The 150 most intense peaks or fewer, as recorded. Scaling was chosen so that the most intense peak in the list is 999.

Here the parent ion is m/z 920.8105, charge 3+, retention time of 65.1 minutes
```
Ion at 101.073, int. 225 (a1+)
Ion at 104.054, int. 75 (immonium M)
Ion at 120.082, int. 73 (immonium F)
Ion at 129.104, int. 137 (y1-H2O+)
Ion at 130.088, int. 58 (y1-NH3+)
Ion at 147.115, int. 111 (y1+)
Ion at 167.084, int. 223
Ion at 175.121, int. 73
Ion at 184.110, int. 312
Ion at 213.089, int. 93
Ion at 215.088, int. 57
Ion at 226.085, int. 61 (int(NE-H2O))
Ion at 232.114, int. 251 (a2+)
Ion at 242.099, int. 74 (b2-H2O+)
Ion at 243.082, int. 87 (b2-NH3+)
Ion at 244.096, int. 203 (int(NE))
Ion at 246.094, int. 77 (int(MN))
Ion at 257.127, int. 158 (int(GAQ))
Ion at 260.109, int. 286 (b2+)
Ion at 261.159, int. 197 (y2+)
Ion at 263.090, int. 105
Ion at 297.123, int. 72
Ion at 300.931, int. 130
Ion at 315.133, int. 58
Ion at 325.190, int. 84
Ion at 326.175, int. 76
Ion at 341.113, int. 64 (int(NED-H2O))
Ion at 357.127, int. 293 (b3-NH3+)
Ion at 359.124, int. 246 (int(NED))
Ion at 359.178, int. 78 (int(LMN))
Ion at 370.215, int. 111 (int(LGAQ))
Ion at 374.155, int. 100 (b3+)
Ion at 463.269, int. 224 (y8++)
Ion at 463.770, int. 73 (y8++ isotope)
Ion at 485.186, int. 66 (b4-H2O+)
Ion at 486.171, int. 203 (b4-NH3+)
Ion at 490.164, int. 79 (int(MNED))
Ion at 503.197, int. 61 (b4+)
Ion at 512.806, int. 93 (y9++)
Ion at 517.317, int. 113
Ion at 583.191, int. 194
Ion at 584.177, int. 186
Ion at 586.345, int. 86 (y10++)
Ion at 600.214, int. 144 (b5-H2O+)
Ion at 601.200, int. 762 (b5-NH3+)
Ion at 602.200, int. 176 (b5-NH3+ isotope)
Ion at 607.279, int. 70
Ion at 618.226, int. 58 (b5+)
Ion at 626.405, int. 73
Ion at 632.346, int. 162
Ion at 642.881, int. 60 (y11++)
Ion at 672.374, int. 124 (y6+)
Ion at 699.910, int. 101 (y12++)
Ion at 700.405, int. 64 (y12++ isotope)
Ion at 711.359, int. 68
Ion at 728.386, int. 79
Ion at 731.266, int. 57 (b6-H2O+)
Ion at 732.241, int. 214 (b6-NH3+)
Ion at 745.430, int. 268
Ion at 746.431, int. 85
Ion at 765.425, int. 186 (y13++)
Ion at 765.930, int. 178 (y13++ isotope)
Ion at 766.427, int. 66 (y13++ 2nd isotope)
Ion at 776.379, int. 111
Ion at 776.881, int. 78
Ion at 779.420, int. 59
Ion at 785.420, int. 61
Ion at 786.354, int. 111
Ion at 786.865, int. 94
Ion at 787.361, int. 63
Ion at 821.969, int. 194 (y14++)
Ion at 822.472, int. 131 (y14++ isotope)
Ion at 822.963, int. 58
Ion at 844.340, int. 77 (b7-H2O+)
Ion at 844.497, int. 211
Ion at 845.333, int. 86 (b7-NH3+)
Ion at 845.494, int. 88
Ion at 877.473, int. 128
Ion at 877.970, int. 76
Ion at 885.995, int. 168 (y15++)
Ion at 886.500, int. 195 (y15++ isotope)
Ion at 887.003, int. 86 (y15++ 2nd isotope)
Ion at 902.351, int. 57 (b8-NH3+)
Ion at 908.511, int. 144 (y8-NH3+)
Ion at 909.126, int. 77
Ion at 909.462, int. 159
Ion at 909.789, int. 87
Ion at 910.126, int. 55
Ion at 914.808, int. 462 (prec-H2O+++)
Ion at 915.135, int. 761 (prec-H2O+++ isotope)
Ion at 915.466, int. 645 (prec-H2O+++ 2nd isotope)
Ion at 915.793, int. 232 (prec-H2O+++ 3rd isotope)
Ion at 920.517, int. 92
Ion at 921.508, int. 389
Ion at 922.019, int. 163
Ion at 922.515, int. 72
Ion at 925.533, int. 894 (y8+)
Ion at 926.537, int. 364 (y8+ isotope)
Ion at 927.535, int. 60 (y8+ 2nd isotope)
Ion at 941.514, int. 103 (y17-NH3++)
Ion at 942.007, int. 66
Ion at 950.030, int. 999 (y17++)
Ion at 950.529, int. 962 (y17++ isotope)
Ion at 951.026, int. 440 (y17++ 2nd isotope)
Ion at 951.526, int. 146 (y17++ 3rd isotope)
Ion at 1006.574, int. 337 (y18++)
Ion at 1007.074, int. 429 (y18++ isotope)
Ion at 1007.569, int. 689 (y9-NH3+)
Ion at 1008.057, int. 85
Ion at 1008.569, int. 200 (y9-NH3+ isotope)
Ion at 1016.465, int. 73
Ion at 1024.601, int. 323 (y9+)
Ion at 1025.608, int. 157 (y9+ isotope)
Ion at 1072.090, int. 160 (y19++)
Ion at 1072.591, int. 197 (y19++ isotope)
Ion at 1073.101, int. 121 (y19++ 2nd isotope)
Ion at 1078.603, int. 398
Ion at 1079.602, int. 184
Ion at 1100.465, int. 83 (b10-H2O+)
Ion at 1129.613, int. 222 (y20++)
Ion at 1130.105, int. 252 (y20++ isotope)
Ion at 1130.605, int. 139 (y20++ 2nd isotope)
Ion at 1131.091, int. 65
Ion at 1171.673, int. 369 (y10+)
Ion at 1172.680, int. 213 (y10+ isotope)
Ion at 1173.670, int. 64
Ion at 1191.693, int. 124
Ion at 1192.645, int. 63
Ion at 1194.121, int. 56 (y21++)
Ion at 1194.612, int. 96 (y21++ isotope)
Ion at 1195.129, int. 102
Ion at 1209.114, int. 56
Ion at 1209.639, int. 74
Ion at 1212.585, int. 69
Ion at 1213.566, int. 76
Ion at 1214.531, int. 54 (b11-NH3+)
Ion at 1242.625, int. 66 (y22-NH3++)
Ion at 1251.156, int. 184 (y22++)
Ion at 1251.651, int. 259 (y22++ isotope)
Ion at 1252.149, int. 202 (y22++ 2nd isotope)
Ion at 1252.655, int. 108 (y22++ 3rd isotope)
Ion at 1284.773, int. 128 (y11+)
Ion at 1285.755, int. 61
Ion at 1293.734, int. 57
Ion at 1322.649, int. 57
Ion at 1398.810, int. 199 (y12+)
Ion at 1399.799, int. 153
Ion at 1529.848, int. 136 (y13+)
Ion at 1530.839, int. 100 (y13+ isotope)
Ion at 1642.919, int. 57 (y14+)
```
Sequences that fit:
1) QMNEDMLGAQLMNLFVPRPSQVNK (prob. 90%)
Modifications: none; Chemical formula: C118H194N34O36S3; Theoretical neutral mass: 2759.3557 Da; Intensity explained: 74%; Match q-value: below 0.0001

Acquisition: Experimental condition: material: bacterial cells; medium: meat simulation medium; time: exponential growth phase. Cleavage enzyme: trypsin. Spectra were acquired by HCD fragmentation; the instrument was Q Exactive HF-X.